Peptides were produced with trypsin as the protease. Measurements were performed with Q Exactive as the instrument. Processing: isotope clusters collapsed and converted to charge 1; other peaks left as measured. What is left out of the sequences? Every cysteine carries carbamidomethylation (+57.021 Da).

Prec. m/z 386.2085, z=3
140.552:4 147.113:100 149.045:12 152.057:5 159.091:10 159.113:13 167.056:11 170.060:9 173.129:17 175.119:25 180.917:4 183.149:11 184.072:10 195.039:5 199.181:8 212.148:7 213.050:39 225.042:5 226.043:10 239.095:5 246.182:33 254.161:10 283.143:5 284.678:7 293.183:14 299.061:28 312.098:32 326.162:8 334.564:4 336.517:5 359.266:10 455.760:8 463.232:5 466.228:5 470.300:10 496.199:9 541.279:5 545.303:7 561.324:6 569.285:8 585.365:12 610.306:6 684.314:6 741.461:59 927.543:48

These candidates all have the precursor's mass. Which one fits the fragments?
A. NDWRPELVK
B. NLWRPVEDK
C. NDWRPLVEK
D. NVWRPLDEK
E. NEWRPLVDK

Answer: A
Matched b and y ions by option: 7 for A, 1 for B, 5 for C, 1 for D and 1 for E.

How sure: 99%
Assignments: y(1) at 147.113; imm(W) at 159.091; b(2)-NH3 at 213.050; y(2) at 246.182; int. RP at 254.161; y(5)^2 at 293.183; y(3) at 359.266; y(7)-NH3^2 at 455.760; y(4)-H2O at 470.300; int. WRPE at 569.285; y(5) at 585.365; y(6) at 741.461; y(7) at 927.543